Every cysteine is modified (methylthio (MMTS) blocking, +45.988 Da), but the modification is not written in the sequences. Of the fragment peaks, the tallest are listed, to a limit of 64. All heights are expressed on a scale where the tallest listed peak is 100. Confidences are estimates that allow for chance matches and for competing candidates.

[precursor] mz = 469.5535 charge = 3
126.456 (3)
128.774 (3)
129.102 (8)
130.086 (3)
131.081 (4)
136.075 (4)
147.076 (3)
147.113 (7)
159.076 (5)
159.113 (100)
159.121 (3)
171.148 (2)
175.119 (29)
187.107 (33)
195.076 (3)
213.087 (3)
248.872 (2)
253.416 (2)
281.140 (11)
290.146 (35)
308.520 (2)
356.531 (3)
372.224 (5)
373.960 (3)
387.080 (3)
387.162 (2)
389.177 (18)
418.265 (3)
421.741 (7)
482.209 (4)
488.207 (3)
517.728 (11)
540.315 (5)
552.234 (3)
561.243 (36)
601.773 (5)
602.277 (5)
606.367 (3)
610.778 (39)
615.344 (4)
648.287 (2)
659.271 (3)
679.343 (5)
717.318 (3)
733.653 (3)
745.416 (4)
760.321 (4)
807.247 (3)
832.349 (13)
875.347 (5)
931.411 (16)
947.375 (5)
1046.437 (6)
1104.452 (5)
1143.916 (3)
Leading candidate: SVVSAADTDRDDR (prob. 99%)
Mods: none; Bond coverage: 8 of 12; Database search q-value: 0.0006; Measured neutral mass: 1405.639 Da
Peak annotations:
- y1, 175.119
- y2, 290.146
- y4 2+, 281.140
- y6 2+, 389.177
- y8 2+, 482.209
- y9 2+, 517.728
- y10 2+, 561.243
- y11 2+, 610.778
- b2, 187.107
- y3-H2O, 387.162
- y5-NH3, 659.271
- y6-NH3, 760.321
- y7-NH3, 875.347
- y10-NH3, 1104.452
- y10-H2O 2+, 552.234
- y11-H2O 2+, 601.773
- a2, 159.113
- SA-CO internal, 131.081
- SA internal, 159.076
- DTDR internal, 488.207
- y11-H2O 2+ isotope, 602.277

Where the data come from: The sample comes from Marchantia polymorpha. Digestion enzyme: trypsin. Instrument = Orbitrap Exploris 480; fragmentation = HCD.